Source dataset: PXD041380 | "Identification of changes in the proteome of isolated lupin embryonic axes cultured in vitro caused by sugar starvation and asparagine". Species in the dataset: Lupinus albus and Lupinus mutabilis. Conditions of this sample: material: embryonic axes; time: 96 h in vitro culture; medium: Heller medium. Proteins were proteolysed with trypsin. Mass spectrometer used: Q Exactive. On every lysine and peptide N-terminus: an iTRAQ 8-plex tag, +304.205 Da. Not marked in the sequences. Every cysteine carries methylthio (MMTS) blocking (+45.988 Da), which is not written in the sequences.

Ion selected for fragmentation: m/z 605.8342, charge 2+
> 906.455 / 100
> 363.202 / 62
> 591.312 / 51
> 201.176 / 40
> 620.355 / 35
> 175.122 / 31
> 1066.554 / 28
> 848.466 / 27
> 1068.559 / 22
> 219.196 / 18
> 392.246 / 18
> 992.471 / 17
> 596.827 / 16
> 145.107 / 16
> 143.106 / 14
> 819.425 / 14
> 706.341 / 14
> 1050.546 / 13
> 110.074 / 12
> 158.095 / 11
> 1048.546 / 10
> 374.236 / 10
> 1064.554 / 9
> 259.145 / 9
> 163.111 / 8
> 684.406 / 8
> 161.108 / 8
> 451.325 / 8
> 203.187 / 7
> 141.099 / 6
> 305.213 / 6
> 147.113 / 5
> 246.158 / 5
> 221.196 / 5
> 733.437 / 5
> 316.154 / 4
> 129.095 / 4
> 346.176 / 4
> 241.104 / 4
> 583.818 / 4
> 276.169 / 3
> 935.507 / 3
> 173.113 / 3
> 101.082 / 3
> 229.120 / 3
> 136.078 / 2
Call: SIDLDSTR
Posterior probability: 99%
Formula: C43[13C]7H87N14[15N]O19
Precursor mass error: +2.5 ppm
Intensity explained: 45%
Backbone bonds with an ion: 7 of 7
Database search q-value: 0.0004
Protein match: Uncharacterized protein (LLUT_LOCUS12617, A0AAV1WR37)
Protein positions: 27-34
Peak annotations: y1-NH3 (158.095), y1 (175.122), internal-ID (229.120), y2-NH3 (259.145), y2 (276.169), cleaved tag (305.213), internal-LDS (316.154), y3-NH3 (346.176), y3 (363.202), b1 (392.246), y5 (591.312), p-H2O²⁺ (596.827), b3 (620.355), y6 (706.341), b4 (733.437), y7 (819.425), b5 (848.466), b6 (935.507)